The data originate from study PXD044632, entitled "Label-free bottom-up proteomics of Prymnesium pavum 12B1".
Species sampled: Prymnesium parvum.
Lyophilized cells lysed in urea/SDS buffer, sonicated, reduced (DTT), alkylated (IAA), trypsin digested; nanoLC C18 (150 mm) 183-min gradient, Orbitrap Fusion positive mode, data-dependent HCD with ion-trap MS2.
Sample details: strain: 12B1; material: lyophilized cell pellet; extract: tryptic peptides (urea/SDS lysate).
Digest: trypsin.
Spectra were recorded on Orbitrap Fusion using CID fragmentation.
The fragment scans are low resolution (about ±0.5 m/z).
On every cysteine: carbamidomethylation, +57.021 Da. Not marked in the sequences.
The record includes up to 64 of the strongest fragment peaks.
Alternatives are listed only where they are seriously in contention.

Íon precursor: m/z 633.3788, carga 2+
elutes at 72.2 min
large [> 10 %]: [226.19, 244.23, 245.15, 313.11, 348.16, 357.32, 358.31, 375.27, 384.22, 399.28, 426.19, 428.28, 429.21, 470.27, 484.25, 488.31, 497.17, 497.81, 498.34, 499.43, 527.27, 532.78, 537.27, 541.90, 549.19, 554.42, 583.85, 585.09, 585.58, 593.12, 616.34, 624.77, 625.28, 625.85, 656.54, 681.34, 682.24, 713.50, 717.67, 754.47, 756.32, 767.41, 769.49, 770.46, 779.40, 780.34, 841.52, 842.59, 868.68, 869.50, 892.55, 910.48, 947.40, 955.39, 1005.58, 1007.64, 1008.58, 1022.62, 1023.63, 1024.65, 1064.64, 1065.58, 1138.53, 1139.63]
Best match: LAQLAGGGVAALPK
Probability correct: 99%
Modified residues: none
Formula: C57H100N16O16
Calculated monoisotopic mass: 1264.7503 Da
Intensity explained: 25%
Bond coverage: 8 of 13
Species: Prymnesium parvum
Precursor neutral mass: 1264.743 Da
Stretches of unproven order: L1-Q3, G7-V9, P13-K14
Fragment matches: y2-H2O 226.19; y2 244.23; b3 313.11; y3 357.32; y3 13C 358.31; b4 426.19; y4 428.28; b6-NH3 537.27; b6 554.42; precursor-H2O^2+ 624.77; b9 767.41; y9 769.49; b11-NH3 892.55; b12-NH3 1005.58; b12 1022.62; y12-NH3 1064.64